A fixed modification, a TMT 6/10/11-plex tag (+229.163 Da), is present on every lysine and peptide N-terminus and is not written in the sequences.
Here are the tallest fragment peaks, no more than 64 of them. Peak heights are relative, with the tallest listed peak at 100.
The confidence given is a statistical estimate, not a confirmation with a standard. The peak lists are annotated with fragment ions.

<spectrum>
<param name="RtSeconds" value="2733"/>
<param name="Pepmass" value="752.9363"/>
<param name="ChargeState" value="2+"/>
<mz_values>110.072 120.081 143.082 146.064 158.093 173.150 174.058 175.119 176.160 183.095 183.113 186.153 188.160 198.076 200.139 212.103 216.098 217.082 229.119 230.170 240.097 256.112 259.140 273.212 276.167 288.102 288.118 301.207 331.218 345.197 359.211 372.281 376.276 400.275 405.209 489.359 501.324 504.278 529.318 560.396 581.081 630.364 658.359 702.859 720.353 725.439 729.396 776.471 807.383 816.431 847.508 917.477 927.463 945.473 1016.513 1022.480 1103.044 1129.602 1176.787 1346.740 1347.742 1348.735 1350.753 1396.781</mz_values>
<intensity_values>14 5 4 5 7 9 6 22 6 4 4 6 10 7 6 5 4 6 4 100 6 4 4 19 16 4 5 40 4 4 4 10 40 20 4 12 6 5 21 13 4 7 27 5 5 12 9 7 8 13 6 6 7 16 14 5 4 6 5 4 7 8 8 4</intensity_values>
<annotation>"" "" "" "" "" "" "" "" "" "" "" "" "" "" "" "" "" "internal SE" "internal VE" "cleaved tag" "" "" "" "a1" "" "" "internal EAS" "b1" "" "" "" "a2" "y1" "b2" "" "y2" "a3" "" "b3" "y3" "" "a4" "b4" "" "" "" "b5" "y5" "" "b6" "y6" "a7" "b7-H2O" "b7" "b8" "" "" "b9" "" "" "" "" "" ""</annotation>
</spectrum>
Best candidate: AVEEASEALK (confidence 99%)
Modified residues: only the fixed ones
Mass error: +2.0 ppm
Share of listed intensity explained: 62%
Cleavages seen: 9 of 9
Neutral mass: 1503.858 Da

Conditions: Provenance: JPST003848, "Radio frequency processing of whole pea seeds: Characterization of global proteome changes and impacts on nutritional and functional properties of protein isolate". The sample derives from Lathyrus oleraceus subsp. oleraceus. Yellow pea seeds were treated with radio frequency processing and the protein isolate was analysed by TMT-labelled global proteomics. Runs are fractions of two TMT plexes; the mixed conditions are labelled within each run. Conditions of this sample: material: seed protein isolate. The proteins had been digested by trypsin. The mass spectrometer used was Q Exactive, with HCD as the fragmentation method.